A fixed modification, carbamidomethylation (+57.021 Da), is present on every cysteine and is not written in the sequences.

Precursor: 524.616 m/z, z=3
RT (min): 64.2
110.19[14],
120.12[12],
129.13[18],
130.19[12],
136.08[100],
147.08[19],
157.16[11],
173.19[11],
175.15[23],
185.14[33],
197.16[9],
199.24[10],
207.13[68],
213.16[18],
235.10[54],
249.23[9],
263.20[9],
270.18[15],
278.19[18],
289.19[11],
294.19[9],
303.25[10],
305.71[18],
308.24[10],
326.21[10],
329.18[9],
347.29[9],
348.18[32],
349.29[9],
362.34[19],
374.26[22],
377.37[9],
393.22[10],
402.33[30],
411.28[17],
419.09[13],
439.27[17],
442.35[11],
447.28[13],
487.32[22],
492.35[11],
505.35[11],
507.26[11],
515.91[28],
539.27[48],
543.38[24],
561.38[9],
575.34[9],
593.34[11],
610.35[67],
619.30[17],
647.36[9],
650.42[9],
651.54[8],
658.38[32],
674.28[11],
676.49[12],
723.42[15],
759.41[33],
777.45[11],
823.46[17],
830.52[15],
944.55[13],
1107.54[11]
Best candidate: AYLVYNATDTLTVK [0.99]
Formula: C72H114N16O23
Intensity explained: 40%
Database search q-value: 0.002
Observed mass: 1570.826 Da
Assignments: 147.08 = y1; 347.29 = y3; 561.38 = y5; 676.49 = y6; 777.45 = y7; 235.10 = b2; 348.18 = b3; 447.28 = b4; 610.35 = b5; 129.13 = y1-H2O; 329.18 = y3-H2O; 442.35 = y4-H2O; 543.38 = y5-H2O; 658.38 = y6-H2O; 207.13 = a2; 136.08 = imm(Y)

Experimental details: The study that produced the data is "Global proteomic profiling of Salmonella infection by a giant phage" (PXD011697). Sample from Salmonella phage SPN3US. The sample: material: cells; medium: M9CA medium with glucose. Cleavage enzyme: trypsin. Instrument used: Orbitrap Fusion Lumos. Low-resolution MS/MS; allow 0.5 m/z on fragment masses.